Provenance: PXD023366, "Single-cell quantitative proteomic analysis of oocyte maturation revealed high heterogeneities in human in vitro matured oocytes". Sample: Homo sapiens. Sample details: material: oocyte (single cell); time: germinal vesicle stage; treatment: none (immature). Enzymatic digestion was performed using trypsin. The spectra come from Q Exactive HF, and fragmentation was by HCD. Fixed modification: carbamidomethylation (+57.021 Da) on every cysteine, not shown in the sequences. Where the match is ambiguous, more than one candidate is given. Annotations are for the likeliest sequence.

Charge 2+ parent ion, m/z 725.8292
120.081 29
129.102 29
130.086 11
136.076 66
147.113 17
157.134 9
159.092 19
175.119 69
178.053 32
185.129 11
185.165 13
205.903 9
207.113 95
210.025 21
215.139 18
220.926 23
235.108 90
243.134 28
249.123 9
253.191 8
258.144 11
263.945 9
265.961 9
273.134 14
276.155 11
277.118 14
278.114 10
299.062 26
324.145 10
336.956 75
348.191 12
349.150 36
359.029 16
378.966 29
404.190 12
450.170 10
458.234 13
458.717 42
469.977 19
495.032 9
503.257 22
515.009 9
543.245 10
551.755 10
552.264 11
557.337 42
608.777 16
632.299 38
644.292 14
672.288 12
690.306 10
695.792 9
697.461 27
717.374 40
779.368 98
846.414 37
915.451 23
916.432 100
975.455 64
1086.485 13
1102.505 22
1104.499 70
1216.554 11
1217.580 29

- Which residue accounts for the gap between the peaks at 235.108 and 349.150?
  The gap is 114.042, which matches asparagine (N), residue mass 114.043.

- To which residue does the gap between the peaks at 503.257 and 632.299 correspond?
  The difference is 129.042, which corresponds to glutamate (E), residue mass 129.043.

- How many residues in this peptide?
  It contains 11 residues.

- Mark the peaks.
  175.12 (y1 +R) | 404.19 (y3 +ND) | 503.26 (y4 +V) | 632.30 (y5 +E) | 779.37 (y6 +F) | 916.43 (y7 +H) | 458.72 (y7²⁺) | 1102.51 (y8 +W) | 551.76 (y8²⁺) | 1216.55 (y9 +N) | 608.78 (y9²⁺) | 690.31 (y10²⁺ +Y) | 235.11 (b2 +AY) | 349.15 (b3 +N) | 672.29 (b5 +WH) | 543.25 (y8-NH3²⁺) | 207.11 (a2) | 644.29 (a5) | 249.12 (int FE-CO) | 277.12 (int FE) | 278.11 (int YN) | 324.15 (int WH) | 120.08 (imm. F) | 136.08 (imm. Y) | 159.09 (imm. W)

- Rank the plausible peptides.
  AYNWHFEVNDR
Match confidence: 99%
Alternative assignments: none found

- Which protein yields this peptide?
  Major vault protein (MVP, Q14764), residues 542 to 552.

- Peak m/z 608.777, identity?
  For m/z 608.777, the assignment is y9²⁺: the last 9 residues (NWHFEVNDR), charge 2+.

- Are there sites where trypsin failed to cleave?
  No site was missed.

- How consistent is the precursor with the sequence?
  Error in ppm: +0.9 (calculated m/z 725.8286).